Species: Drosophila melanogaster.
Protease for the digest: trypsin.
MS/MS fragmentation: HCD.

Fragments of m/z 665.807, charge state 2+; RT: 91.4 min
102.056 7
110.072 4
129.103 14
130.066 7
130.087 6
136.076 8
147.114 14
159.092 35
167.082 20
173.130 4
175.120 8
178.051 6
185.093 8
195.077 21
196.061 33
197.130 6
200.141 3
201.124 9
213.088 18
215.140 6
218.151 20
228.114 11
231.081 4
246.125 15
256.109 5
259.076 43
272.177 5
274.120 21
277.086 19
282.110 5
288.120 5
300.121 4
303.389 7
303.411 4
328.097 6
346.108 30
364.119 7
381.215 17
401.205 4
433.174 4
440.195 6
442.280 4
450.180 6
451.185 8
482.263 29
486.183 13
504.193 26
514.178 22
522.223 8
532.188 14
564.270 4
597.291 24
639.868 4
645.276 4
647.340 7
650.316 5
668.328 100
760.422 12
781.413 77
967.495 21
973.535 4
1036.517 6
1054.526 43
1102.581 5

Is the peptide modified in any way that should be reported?
Yes, list oxidation on M2.

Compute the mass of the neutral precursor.
(m/z − 1.00728) × 2 = 1329.599 Da.

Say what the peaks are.
147.11 -> y1 | 218.15 -> y2 | 381.22 -> y3 | 482.26 -> y4 | 597.29 -> y5 | 668.33 -> y6 | 781.41 -> y7 | 967.50 -> y8 | 1054.53 -> y9 | 277.09 -> b2 | 364.12 -> b3 | 129.10 -> y1-H2O | 130.09 -> y1-NH3 | 200.14 -> y2-H2O | 201.12 -> y2-NH3 | 650.32 -> y6-H2O | 1036.52 -> y9-H2O | 213.09 -> b2-CH4SO | 259.08 -> b2-H2O | 300.12 -> b3-CH4SO | 346.11 -> b3-H2O | 532.19 -> b4-H2O | 645.28 -> b5-H2O | 102.06 -> a1 | 246.13 -> internal-SW-CO | 256.11 -> internal-SW-H2O | 274.12 -> internal-SW | 288.12 -> internal-ADT | 401.21 -> internal-IADT | 451.19 -> internal-ADTY | 136.08 -> immonium Y | 159.09 -> immonium W

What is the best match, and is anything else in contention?
EM[Oxidation]SWIADTYAK
Confidence: confident, 99%
Another precursor seems to contribute: VEENVLTLEER (2+, m/z 665.85): 175.12 -> y1 | 647.34 -> y5 | 760.42 -> y6 | 973.54 -> y8 | 1102.58 -> y9